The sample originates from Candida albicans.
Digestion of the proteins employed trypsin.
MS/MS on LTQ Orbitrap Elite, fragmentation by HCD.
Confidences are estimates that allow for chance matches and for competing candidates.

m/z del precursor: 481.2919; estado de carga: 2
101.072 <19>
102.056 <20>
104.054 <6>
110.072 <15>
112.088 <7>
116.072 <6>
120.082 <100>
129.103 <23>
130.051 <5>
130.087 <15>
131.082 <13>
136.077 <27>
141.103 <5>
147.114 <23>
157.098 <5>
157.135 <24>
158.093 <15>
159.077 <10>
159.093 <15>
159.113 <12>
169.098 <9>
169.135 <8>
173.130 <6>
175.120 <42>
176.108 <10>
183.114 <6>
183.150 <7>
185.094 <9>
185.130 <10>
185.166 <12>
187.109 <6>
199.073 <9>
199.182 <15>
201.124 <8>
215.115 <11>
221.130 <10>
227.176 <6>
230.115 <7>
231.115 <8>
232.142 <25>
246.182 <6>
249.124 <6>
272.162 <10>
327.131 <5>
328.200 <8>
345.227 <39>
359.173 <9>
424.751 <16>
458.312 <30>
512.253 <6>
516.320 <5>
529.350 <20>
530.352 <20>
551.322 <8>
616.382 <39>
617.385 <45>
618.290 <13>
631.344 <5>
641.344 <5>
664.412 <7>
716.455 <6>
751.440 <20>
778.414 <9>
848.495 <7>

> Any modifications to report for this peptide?
Nope.

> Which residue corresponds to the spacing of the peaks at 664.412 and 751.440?
The separation is 87.028, consistent with serine (S) at residue mass 87.032.

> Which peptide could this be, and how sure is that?
LPSIFSAVK [99%]

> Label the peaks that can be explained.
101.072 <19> ?
102.056 <20> ?
104.054 <6> ?
110.072 <15> ?
112.088 <7> ?
116.072 <6> ?
120.082 <100> Imm-F
129.103 <23> y1-H2O
130.051 <5> ?
130.087 <15> y1-NH3
131.082 <13> ?
136.077 <27> ?
141.103 <5> ?
147.114 <23> y1
157.098 <5> ?
157.135 <24> ?
158.093 <15> ?
159.077 <10> ?
159.093 <15> ?
159.113 <12> ?
169.098 <9> ?
169.135 <8> ?
173.130 <6> ?
175.120 <42> ?
176.108 <10> ?
183.114 <6> ?
183.150 <7> a2
185.094 <9> ?
185.130 <10> ?
185.166 <12> ?
187.109 <6> ?
199.073 <9> ?
199.182 <15> ?
201.124 <8> ?
215.115 <11> ?
221.130 <10> ?
227.176 <6> ?
230.115 <7> ?
231.115 <8> ?
232.142 <25> ?
246.182 <6> y2
249.124 <6> ?
272.162 <10> ?
327.131 <5> ?
328.200 <8> ?
345.227 <39> ?
359.173 <9> ?
424.751 <16> y8++
458.312 <30> ?
512.253 <6> ?
516.320 <5> ?
529.350 <20> ?
530.352 <20> ?
551.322 <8> y5
616.382 <39> ?
617.385 <45> ?
618.290 <13> ?
631.344 <5> ?
641.344 <5> ?
664.412 <7> y6
716.455 <6> ?
751.440 <20> y7
778.414 <9> ?
848.495 <7> y8

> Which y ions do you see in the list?
y1, y2, y5, y6, y7 and y8.